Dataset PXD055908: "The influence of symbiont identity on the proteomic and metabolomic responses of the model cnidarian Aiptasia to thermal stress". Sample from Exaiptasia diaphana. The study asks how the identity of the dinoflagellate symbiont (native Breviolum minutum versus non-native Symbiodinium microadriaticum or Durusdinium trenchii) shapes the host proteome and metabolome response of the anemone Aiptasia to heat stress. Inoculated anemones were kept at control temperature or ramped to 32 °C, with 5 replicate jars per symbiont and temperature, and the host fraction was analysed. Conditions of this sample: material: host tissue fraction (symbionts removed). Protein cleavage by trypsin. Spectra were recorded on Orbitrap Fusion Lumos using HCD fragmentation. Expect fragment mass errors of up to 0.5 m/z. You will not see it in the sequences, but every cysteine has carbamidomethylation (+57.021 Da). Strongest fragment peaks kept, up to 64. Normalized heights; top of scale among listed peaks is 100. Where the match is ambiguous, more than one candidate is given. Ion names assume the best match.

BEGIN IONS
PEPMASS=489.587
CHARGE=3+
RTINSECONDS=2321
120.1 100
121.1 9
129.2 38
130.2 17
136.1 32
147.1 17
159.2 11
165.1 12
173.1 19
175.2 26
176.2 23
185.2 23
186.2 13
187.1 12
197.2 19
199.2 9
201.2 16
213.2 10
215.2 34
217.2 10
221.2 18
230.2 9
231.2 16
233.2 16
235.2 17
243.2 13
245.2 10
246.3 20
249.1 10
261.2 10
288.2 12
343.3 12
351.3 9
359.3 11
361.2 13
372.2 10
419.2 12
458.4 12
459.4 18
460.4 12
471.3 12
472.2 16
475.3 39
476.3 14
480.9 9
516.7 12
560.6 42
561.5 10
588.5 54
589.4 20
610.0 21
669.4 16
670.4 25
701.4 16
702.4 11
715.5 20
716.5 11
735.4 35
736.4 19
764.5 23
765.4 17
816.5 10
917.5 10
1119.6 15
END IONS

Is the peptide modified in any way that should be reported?
None to report.

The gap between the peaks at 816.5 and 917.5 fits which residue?
The residue matching the gap of 101.0 is threonine (T), residue mass 101.0.

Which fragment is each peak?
{"120.1": "F immonium", "588.5": "y5", "560.6": "y10^2+", "175.2": "y1", "610.0": "y11^2+", "459.4": "y8^2+", "221.2": "a2", "701.4": "y6", "231.2": "b2-H2O", "1119.6": "y10", "516.7": "y9^2+", "816.5": "y7", "249.1": "b2", "917.5": "y8", "351.3": "y6^2+"}

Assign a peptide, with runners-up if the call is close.
FTVSDTDIGKIDR
Reliability: almost certain, 99%

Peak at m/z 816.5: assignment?
Peak m/z 816.5 -> y7: the last 7 residues (DIGKIDR), charge 1+.